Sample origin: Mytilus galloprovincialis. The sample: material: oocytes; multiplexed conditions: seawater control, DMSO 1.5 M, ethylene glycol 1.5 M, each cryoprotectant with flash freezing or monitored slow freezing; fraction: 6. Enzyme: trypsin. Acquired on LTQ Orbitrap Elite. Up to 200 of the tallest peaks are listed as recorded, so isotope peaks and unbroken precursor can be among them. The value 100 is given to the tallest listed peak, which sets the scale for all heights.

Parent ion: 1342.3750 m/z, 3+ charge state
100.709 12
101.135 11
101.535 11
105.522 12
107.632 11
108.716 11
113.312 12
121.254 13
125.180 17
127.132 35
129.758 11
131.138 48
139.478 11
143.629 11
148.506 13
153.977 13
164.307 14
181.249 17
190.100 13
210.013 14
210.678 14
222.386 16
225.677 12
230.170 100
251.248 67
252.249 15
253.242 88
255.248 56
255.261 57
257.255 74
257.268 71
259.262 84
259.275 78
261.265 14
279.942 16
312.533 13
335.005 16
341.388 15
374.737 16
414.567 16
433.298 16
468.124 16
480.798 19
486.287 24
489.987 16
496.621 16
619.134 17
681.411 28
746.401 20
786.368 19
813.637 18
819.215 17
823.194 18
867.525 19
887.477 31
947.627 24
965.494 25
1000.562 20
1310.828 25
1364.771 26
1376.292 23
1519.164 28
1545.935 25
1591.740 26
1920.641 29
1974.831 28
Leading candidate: [TMT6plex]-AGQSNSIIDGSTLIFDK[TMT6plex]VETNSGSDYSVFTGK[TMT6plex]
Confidence: 60%
Matched peaks: tag reporter = 127.132 | tag reporter = 131.138 | intact tag = 230.170 | y2 = 433.298 | b3 = 486.287 | y4 = 681.411 | y6 = 867.525 | b7 = 887.477 | b8 = 1000.562